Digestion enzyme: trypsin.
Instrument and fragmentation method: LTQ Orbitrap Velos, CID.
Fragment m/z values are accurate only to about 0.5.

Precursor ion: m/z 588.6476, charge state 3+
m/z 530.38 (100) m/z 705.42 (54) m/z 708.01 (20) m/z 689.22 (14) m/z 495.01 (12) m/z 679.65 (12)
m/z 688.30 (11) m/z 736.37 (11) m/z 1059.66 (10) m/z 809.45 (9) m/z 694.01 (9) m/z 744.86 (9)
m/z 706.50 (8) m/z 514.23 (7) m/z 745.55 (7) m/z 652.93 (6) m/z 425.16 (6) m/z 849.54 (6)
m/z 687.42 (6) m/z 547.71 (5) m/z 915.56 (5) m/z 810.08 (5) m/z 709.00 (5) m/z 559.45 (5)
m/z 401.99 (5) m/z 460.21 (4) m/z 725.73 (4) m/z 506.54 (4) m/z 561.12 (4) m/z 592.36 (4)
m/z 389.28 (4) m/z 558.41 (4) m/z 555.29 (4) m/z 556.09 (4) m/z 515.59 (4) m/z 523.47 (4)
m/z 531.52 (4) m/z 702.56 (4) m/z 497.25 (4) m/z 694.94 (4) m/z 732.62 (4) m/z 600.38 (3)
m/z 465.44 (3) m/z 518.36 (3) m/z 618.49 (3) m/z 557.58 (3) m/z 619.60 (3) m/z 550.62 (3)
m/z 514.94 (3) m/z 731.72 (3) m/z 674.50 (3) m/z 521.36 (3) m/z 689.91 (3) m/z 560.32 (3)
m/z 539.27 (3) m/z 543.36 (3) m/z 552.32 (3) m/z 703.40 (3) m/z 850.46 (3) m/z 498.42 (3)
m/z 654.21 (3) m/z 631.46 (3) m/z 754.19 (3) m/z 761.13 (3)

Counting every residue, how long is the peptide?
Number of residues: 15.

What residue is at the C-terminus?
K (lysine).

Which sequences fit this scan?
HIDEPLPILM(ox)EAIEK, 99%

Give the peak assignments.
389.28: y3
530.38: y9²⁺
592.36: b5
652.93: b11²⁺
679.65: b12-H2O²⁺
687.42: b6-H2O
688.30: b12²⁺
705.42: b6
706.50: b6+i
736.37: y6
744.86: b13²⁺
809.45: b14²⁺
849.54: y7
850.46: y7+i
915.56: b8
1059.66: y9

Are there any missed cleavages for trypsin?
It has none.

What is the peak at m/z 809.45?
It is b14²⁺ at m/z 809.45: the first 14 residues (HIDEPLPILMEAIE), charge 2+.